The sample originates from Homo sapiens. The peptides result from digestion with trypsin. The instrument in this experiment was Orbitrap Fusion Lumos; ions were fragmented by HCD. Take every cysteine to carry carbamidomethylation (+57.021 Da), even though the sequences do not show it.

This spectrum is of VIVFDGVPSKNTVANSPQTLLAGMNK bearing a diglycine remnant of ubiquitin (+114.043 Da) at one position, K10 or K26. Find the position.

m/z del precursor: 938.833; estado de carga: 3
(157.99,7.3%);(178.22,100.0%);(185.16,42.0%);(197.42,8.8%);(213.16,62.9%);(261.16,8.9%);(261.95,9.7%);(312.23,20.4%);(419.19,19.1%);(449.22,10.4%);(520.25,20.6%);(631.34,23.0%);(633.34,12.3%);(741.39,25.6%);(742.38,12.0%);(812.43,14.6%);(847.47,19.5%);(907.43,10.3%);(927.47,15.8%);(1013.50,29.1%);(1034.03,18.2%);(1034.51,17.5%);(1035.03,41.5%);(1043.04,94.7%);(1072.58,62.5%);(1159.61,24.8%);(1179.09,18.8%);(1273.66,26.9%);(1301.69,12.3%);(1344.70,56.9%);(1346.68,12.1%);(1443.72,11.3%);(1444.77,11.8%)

The site that agrees with b19^2 at 1035.03, y10 at 1072.58 and y13 at 1344.70 is K10 and not K26. The peptide is VIVFDGVPSK[GG]NTVANSPQTLLAGMNK; the site is K10.

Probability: 0.99
Assigned peaks:
185.16 a2
213.16 b2
261.16 y2
312.23 b3
419.19 int(VFDG)
449.22 y4
520.25 y5
631.34 b6
633.34 y6
741.39 int(PSK[GG]NTV)
847.47 y8
1034.03 y19-18^2
1035.03 b19^2
1043.04 y19^2
1072.58 y10
1159.61 y11
1273.66 y12
1344.70 y13